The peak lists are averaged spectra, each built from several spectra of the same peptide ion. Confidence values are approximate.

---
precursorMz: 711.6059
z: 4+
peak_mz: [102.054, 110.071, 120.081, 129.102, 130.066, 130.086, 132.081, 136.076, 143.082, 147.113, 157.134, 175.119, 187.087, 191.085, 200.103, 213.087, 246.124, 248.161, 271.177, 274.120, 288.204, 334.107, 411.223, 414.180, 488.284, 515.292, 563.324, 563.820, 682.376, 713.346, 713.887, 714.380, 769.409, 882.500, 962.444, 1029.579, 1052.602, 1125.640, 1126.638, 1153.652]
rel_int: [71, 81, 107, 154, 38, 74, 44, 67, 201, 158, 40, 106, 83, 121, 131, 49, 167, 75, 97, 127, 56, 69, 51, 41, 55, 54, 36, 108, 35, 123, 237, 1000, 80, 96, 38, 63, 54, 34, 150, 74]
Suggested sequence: LSDEVTDSPMVDKSWTGLISTGITYK
Probability: 90%
Chemical formula: C125H199N29O44S | From protein: MltA-interacting protein (mipA, P0A908)
Marked peaks:
ion	m/z
immonium E	102.054
y1-H2O	129.102
y1-NH3	130.086
immonium Y	136.076
y1	147.113
y3	411.223
y5-H2O	563.324
y6	682.376
y13++	713.887
y7	769.409
y8	882.500
y10	1052.602
y11	1153.652

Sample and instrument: The sample was sourced from Escherichia coli. MS2 fragmentation method: HCD.